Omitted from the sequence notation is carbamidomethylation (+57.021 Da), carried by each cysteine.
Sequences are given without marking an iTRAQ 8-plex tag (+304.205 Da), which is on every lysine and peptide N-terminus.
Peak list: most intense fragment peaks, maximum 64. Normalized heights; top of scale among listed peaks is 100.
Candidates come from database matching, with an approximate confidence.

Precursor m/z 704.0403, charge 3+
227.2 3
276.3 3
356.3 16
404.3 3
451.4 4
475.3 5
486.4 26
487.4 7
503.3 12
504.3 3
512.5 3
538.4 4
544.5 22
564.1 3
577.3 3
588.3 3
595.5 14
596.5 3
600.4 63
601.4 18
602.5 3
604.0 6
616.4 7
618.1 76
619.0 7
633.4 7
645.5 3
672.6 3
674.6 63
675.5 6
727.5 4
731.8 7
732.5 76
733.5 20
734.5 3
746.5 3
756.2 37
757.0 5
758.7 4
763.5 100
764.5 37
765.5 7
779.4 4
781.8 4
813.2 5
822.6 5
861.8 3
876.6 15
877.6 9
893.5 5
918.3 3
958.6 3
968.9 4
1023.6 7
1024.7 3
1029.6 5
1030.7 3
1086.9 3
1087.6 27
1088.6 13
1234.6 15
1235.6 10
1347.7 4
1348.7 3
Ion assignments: 763.5: y6; 618.1: b8++; 732.5: b4; 600.4: y5; 674.6: b9++; 764.5: y6 M+1; 756.2: b10++; 1087.6: b7; 486.4: y4; 544.5: b7++; 733.5: b4 M+1; 601.4: y5 M+1; 1234.6: b8; 876.6: y7; 1088.6: b7 M+1; 503.3: y8-H2O++; 1235.6: b8 M+1; 877.6: y7 M+1; 487.4: y4 M+1; 616.4: b3-NH3; 633.4: b3; 1023.6: y8; 813.2: b11++; 1347.7: b9; 512.5: y8++; 918.3: b13++; 958.6: b6; 1024.7: y8 M+1; 746.5: y6-NH3; 1348.7: b9 M+1; 404.3: b1; 276.3: y2
Top candidate: VNDVPEEFLYNPLTR
Chance of being right: 0.99
Mods: only the fixed ones; Elemental formula: C89[13C]7H148N23[15N]O29; Calculated mass: 2109.1049 Da; Intensity explained: 82%; Backbone bonds with an ion: 10 of 14; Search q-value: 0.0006; Protein: SEC24 homolog B, COPII coat complex component (Sec24b, A0ABK0LR69); Observed mass: 2109.099 Da; Residues whose order the peaks leave open: N2-D3, P5-E6, P12-L13, T14-R15

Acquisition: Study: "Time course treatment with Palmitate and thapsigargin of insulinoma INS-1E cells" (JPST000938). Species of origin: Rattus rattus. Sample details: material: INS-1E insulinoma cells; strain: INS-1E. Proteins were subjected to digestion with trypsin. Spectra from LTQ Orbitrap Velos, fragmentation method CID. Expect fragment mass errors of up to 0.5 m/z.